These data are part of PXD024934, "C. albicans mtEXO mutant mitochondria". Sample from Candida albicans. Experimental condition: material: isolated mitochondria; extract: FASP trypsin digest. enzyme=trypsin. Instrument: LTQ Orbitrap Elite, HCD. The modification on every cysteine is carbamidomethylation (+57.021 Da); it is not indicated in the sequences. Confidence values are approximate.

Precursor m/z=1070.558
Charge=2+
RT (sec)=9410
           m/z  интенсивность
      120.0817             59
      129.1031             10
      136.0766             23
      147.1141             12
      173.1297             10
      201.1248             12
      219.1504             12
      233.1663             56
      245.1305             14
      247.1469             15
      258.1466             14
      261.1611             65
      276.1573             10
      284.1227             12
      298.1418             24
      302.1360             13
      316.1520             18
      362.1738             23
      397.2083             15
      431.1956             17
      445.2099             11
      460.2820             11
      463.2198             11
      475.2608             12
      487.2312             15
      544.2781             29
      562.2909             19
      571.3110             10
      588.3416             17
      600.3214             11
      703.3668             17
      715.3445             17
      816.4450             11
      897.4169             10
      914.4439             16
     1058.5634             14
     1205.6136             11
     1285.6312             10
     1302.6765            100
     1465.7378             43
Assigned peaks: imm(F) at 120.08, y1-H2O at 129.10, imm(Y) at 136.08, y1 at 147.11, int. SI-CO at 173.13, int. SI at 201.12, int. FV-CO at 219.15, a2 at 233.17, int. PF at 245.13, int. FV at 247.15, y2-H2O at 258.15, b2 at 261.16, y2 at 276.16, int. DSI-H2O at 298.14, int. VDS at 302.14, int. DSI at 316.15, int. FVD at 362.17, y4 at 460.28, b4 at 475.26, int. PFNQ at 487.23, b5-H2O at 544.28, b5 at 562.29, y5-NH3 at 571.31, y5 at 588.34, int. PFNQL at 600.32, y6 at 703.37, int. PFNQLD at 715.34, y7 at 816.45, y9 at 1058.56, y10 at 1205.61, y11-NH3 at 1285.63, y11 at 1302.68, y12 at 1465.74
Top hit: IFVDSIYPFNQLDQAIEK - firm
Mods: none | Elemental formula: C100H150N22O30 | Monoisotopic mass: 2139.0888 Da | Matched intensity: 89% | Cleavages seen: 13 of 17 | Protein: Yim1p (YIM1, Q5AHE9) | Location: 328-345 | Protein's organism: Candida albicans | Neutral mass: 2139.101 Da